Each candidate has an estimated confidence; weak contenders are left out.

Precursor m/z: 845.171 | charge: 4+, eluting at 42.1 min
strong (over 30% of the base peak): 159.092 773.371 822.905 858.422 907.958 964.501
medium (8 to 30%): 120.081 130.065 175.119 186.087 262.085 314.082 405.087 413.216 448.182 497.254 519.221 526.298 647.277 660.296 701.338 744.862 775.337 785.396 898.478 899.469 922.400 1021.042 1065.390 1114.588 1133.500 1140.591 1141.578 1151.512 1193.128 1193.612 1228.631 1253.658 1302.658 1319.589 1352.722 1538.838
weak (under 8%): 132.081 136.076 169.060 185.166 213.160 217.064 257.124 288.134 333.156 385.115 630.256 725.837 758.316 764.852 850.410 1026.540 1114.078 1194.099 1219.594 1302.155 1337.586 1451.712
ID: ANFDAQQFAGTWLLVAVGSAC[+57.0215]RFLQEQGHR, 99%
Modifications: carbamidomethylation on C21
Chemical formula: C150H225N45O43S
Intensity explained: 73%
Backbone bonds with an ion: 19 of 29
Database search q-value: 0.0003
Organism: Homo sapiens
Measured neutral mass: 3376.655 Da
Peak labels:
| m/z | ion |
|---|---|
| 120.081 | Imm-F |
| 159.092 | Imm-W |
| 169.060 | b2-17 |
| 175.119 | y1 |
| 185.166 | internal LV-28 |
| 186.087 | b2 |
| 213.160 | internal LV |
| 257.124 | internal QQ |
| 288.134 | internal TW |
| 333.156 | b3 |
| 448.182 | b4 |
| 497.254 | y4 |
| 519.221 | b5 |
| 630.256 | b6-17 |
| 647.277 | b6 |
| 701.338 | y11^2 |
| 744.862 | y12^2 |
| 758.316 | b7-17 |
| 764.852 | y13-17^2 |
| 773.371 | y13^2 |
| 775.337 | b7 |
| 822.905 | y14^2 |
| 850.410 | y7-17 |
| 858.422 | y15^2 |
| 907.958 | y16^2 |
| 922.400 | b8 |
| 964.501 | y17^2 |
| 1021.042 | y18^2 |
| 1114.078 | y19^2 |
| 1114.588 | y19^2 M+1 |
| 1133.500 | b11-18 |
| 1151.512 | b11 |
| 1193.128 | y21^2 |
| 1228.631 | y22^2 |
| 1302.155 | y23^2 |
| 1302.658 | y23^2 M+1 |
| 1319.589 | b12-18 |
| 1337.586 | b12 |
Probably co-isolated: M[+15.9949]PC[+57.0215]AEDYLSVVLNQLC[+57.0215]VLHEK [z=3] - y3 413.216, y4 526.298, y6 785.396, y7 898.478, y8 1026.540, y10 1253.658, y13 1538.838

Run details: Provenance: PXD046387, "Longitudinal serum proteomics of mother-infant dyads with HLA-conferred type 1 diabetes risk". This one is from Homo sapiens. Sample conditions: material: serum; clinical group: HLA-conferred type 1 diabetes risk. Proteolysis: trypsin. Spectra from Q Exactive HF, fragmentation method HCD.